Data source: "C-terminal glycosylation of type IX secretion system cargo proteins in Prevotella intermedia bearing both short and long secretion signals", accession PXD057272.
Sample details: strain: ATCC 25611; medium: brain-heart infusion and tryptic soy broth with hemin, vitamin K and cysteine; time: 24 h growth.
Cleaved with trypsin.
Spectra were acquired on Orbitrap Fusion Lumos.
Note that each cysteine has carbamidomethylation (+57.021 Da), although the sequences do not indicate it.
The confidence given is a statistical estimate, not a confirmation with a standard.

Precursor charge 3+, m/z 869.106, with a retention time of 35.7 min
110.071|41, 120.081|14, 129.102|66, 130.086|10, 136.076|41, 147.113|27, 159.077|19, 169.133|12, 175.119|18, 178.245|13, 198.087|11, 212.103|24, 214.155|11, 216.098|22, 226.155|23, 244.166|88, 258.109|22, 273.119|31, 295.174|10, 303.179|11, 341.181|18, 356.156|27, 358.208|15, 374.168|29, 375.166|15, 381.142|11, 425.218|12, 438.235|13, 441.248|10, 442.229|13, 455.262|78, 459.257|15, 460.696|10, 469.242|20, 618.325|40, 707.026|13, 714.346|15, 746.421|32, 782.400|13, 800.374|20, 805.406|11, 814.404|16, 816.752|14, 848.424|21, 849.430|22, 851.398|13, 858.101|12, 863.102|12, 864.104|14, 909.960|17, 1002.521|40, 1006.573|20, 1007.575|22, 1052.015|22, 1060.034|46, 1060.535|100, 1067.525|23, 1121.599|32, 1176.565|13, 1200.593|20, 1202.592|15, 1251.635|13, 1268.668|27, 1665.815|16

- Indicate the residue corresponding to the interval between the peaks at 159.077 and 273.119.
  Gap 114.042: asparagine (N), residue mass 114.043.

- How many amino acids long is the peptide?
  Residues: 23.

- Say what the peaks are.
  1060.535 = y18(2+) 13C, 244.166 = y2, 455.262 = y4, 129.102 = y1-H2O, 1060.034 = y18(2+), 110.071 = Imm-H, 136.076 = Imm-Y, 618.325 = y5, 1002.521 = y17(2+), 1121.599 = y9, 746.421 = y6, 273.119 = b3, 374.168 = b4, 147.113 = y1, 356.156 = b4-H2O, 1268.668 = y10, 212.103 = PN internal, 226.155 = y2-H2O, 1067.525 = b19-NH3(2+), 216.098 = NT internal, 1007.575 = y8 13C, 258.109 = EQ internal, 1006.573 = y8, 1200.593 = b12, 469.242 = b5-H2O, 800.374 = b15(2+), 159.077 = b2, 341.181 = y3-NH3, 909.960 = y15(2+), 375.166 = YPN internal, 358.208 = y3, 120.081 = Imm-F, 1251.635 = y10-NH3, 438.235 = y4-NH3, 863.102 = p-H2O(3+), 198.087 = NT-H2O internal, 130.086 = y1-NH3

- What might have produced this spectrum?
  TGNTLN[Deamidated]GKGVEQHFDFIKYPNPK
Conf.: secure, 99%

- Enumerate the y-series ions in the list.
  y1, y2, y3, y4, y5, y6, y8, y9, y10, y15, y17 and y18.